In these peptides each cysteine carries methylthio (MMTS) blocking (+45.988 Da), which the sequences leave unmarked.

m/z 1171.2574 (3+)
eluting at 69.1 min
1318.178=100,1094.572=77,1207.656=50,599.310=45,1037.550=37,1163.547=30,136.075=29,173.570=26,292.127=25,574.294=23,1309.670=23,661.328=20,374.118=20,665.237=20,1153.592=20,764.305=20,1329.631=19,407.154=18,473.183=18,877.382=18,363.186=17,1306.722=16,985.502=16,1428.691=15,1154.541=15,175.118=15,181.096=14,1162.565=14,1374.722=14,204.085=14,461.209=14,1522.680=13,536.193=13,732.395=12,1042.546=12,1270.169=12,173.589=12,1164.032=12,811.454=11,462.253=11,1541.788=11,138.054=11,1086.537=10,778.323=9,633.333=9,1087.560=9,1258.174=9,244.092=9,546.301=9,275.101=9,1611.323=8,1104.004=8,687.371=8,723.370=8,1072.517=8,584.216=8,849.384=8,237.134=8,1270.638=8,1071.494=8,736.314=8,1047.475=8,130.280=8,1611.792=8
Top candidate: YQDEEVLPPEHISPQVTNEVLGPELVHVSEK - 99%
Modified residues: none
Monoisotopic mass: 3510.7518 Da
Error: -0.4 ppm
Intensity explained: 61%
Protein: Disks large homolog 1 (Dlg1, Q811D0)
Position in protein: 110-140
Protein's organism: Mus musculus
Precursor neutral mass: 3510.750 Da
Annotated peaks: y24++ = 1318.178, y10 = 1094.572, y11 = 1207.656, y5 = 599.310, y9 = 1037.550, imm Y = 136.075, b2 = 292.127, internal PPEHI = 574.294, y24-NH3++ = 1309.670, internal PPEHIS = 661.328, internal DEE = 374.118, b5 = 665.237, b6 = 764.305, b3 = 407.154, internal DEEV = 473.183, b7 = 877.382, y3 = 363.186, y12 = 1306.722, y25++ = 1374.722, internal PPEH = 461.209, b4 = 536.193, y7 = 811.454, y4 = 462.253, internal QD = 244.092, b2-NH3 = 275.101, internal VH = 237.134, b9 = 1071.494, a6 = 736.314

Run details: The sample under study is from Mus musculus. Sample details: material: lacrimal gland; strain: BALB/c; health: healthy control; time: 38 weeks of age; extract: urea lysate, S-Trap tryptic digest. The peptides come from proteins digested with trypsin. Instrument: Orbitrap Fusion ETD; fragmentation: HCD.